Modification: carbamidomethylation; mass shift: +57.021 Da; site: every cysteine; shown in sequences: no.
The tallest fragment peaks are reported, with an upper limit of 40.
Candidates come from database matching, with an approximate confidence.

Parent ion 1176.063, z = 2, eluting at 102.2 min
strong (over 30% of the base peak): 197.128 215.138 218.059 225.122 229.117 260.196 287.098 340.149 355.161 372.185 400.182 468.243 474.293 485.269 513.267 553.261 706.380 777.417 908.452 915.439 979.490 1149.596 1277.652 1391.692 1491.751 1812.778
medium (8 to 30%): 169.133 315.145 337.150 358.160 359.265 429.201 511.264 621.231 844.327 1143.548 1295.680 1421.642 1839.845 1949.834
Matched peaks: y2+ 260.196, y3+ 359.265, y4+ 474.293, y6+ 706.380, y7+ 777.417, y8+ 908.452, y9+ 979.490, y11+ 1149.596, y13+ 1277.652, y14+ 1391.692, b2+ 229.117, b4+ 400.182, b5+ 513.267, b6-NH3+ 553.261, b8-NH3+ 844.327, a4+ 372.185, a5+ 485.269, int(GC) 218.059, int(DGN) 287.098
Likeliest peptide: LDGNIGCMVNGAGLAMATMDVIK
Assignment confidence: confident
Other possibilities: n/a
Calculated mass: 2350.1153 Da
Explained intensity: 55%
Bond coverage: 13 of 22
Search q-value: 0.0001
From protein: Succinate--CoA ligase [ADP-forming] subunit beta (sucC, A0A0K2G945)
Taxon: Nitrospira moscoviensis
Measured neutral mass: 2350.111 Da
Residues whose order the peaks leave open: L1-D2, G3-N4, G6-V9, G11-A12, G13-L14, T18-M19, I22-K23

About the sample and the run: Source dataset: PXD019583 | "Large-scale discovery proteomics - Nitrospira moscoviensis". Sample origin: Nitrospira moscoviensis. Conditions of this sample: run type: fraction series; strain: M-1; genome: NZ_CP011801.1; material: cells; medium: NOB mineral salts medium with nitrite; setting: membrane bioreactor, steady state; extract: soluble protein fraction, high pH reversed-phase fractionated; fraction: high pH fraction 7. Proteolytic enzyme: trypsin. Instrument | Q Exactive.